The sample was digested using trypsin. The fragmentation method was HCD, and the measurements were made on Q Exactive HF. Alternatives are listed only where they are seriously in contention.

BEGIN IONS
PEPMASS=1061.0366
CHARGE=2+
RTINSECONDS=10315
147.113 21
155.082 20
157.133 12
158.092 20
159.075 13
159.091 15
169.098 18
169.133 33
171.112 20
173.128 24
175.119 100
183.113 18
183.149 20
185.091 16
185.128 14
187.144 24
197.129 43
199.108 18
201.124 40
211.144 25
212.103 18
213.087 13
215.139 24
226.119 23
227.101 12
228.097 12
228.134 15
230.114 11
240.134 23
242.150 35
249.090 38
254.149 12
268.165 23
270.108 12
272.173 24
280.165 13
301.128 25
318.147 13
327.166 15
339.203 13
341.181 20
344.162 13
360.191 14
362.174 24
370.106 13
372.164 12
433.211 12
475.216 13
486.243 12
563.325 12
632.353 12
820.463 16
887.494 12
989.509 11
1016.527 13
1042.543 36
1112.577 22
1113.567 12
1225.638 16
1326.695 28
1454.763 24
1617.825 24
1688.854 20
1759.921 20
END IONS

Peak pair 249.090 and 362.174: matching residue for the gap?
Difference 113.084, in line with leucine or isoleucine (L/I) (residue mass 113.084).

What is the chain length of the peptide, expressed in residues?
It contains 19 residues.

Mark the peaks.
175.119 y1 +R, 563.325 y5, 820.463 y8 +SAV, 1112.577 y10 +YE, 1225.638 y11 +L, 1326.695 y12 +T, 1454.763 y13 +Q, 1617.825 y14 +Y, 1688.854 y15 +A, 1759.921 y16 +A, 249.090 b2 +M[+15.9949]T, 362.174 b3 +I, 433.211 b4 +A, 158.092 y1-NH3, 185.091 b2-CH4SO, 344.162 b3-H2O, 486.243 b5-H2O, 242.150 int AVA

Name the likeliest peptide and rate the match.
1. M[+15.9949]TIAAYQTLYESAVAFGIR (prob. 0.99)

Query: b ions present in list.
b2, b3 and b4.

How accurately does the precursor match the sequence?
The calculated m/z comes out at 1061.0379, for an error of -1.2 ppm.